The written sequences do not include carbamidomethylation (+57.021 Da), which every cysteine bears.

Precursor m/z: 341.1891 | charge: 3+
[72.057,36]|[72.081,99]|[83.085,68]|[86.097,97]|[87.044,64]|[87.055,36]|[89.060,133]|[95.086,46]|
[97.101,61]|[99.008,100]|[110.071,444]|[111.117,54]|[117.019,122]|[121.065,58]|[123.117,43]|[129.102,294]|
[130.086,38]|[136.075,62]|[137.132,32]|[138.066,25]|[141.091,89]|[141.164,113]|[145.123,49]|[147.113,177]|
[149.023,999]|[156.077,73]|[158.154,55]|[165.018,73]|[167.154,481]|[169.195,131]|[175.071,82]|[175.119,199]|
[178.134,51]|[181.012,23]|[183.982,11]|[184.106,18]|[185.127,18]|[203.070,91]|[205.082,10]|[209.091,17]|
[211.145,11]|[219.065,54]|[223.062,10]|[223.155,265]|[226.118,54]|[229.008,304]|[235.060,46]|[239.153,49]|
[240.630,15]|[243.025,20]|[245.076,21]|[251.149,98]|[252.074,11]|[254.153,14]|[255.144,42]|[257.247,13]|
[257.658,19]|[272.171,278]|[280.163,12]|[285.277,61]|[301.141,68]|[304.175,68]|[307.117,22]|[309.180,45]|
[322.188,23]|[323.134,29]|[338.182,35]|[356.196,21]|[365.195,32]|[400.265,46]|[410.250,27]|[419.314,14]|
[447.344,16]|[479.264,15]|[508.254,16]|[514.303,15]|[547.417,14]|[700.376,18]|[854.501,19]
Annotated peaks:
* 175.12 = y1+ +R
* 272.17 = y2+ +P
* 400.27 = y3+ +K
* 514.30 = y4+ +N
* 257.66 = y4++
* 700.38 = y6+ +AD
* 251.15 = b2+ +HI
* 322.19 = b3+ +A
* 508.25 = b5+ +AD
* 255.14 = y2-NH3+
* 304.18 = b3-H2O+
* 223.16 = a2+
* 86.10 = imm L/I
* 87.06 = imm N
* 110.07 = imm H
Sequence: HIAADNKPR
Estimated probability: 99%
Formula: C43H72N16O13; Mass error: -1.0 ppm; Explained intensity: 25%; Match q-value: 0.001; Precursor neutral mass: 1020.545 Da; Order not fixed by the main ion series: H1-I2, A4-D5

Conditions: Taxon: Schistosoma mansoni. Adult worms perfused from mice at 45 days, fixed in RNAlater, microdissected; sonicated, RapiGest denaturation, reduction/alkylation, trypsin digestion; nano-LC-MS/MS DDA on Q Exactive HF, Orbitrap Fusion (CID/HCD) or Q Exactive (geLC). For digestion, trypsin was used.